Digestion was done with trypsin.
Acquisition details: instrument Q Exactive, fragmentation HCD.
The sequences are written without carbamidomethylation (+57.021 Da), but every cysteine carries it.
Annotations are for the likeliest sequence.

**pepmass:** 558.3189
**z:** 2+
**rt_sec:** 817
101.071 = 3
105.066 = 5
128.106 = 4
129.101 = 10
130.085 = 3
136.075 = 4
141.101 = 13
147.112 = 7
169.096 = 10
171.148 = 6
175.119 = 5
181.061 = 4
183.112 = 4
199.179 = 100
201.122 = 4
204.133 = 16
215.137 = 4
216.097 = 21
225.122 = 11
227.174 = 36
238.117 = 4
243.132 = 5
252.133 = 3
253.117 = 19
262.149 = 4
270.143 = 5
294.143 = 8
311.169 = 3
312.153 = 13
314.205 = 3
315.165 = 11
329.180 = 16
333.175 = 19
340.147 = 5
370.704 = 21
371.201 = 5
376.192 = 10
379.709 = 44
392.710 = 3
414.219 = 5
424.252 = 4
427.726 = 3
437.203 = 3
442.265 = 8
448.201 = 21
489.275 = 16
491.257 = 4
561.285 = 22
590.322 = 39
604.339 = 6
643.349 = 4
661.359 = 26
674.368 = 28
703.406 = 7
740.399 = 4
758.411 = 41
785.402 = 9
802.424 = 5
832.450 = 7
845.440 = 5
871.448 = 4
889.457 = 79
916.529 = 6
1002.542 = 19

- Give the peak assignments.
  147.112 [y1 +K] | 204.133 [y2 +G] | 333.175 [y3 +E] | 448.201 [y4 +D] | 561.285 [y5 +L] | 674.368 [y6 +L] | 802.424 [y7 +Q] | 889.457 [y8 +S] | 1002.542 [y9 +L] | 227.174 [b2 +IL] | 314.205 [b3 +S] | 442.265 [b4 +Q] | 129.101 [y1-H2O] | 130.085 [y1-NH3] | 315.165 [y3-H2O] | 785.402 [y7-NH3] | 392.710 [y7-H2O++] | 871.448 [y8-H2O] | 424.252 [b4-H2O] | 199.179 [a2] | 183.112 [int(LS-H2O)] | 201.122 [int(LS)] | 216.097 [int(SQ)] | 311.169 [int(LSQ-H2O)] | 329.180 [int(LSQ)] | 101.071 [Q immonium]

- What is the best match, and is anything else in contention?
  ILSQLLDEGK, probability 99%

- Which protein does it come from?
  Putative bifunctional amine oxidase DDB_G0291301 (DDB_G0291301, Q54EW2, Dictyostelium discoideum), residues 386 to 395.

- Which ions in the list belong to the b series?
  b2, b3 and b4.